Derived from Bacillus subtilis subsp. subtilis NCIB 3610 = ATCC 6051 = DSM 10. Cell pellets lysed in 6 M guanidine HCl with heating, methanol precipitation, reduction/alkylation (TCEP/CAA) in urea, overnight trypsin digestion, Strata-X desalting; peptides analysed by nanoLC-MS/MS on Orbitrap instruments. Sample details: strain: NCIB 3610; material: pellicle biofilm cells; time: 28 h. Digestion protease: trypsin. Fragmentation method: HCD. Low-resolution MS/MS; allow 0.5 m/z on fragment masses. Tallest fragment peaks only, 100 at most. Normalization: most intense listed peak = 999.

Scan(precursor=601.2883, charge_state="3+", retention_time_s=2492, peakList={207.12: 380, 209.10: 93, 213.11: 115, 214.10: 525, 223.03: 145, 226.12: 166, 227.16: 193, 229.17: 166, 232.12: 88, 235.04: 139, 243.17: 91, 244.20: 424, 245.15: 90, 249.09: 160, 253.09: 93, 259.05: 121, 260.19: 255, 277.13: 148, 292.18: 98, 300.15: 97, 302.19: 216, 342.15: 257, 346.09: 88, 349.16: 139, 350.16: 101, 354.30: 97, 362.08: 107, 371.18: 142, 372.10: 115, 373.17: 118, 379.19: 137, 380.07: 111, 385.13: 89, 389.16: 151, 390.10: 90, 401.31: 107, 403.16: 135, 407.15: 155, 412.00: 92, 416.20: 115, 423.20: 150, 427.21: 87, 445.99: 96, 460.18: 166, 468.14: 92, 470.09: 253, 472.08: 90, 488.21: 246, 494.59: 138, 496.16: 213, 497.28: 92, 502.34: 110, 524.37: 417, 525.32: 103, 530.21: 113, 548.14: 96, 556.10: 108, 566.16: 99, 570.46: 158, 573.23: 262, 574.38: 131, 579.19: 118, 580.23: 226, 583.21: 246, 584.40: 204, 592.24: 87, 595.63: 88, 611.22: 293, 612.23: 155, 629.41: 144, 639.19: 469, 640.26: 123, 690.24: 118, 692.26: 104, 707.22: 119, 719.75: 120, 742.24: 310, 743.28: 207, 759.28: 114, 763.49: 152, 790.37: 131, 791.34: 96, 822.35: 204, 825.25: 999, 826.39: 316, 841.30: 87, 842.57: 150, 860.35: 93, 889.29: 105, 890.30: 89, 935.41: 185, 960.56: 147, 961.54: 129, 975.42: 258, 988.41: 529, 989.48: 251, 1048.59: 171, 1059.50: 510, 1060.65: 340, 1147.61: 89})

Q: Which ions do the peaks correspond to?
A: 244.20 y2+ +PK | 407.15 y3+ +Y | 570.46 y4+ +Y | 707.22 y5+ +H | 822.35 y6+ +D | 935.41 y7+ +L | 468.14 y7++ | 1048.59 y8+ +L | 1147.61 y9+ +V | 763.49 y12++ +SYQ | 277.13 b2+ +M(+15.99)E | 259.05 b2-H2O+ | 346.09 b3-H2O+ | 249.09 a2+

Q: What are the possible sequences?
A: M(+15.99)ESYQVLLDHYYPK - confident, 99%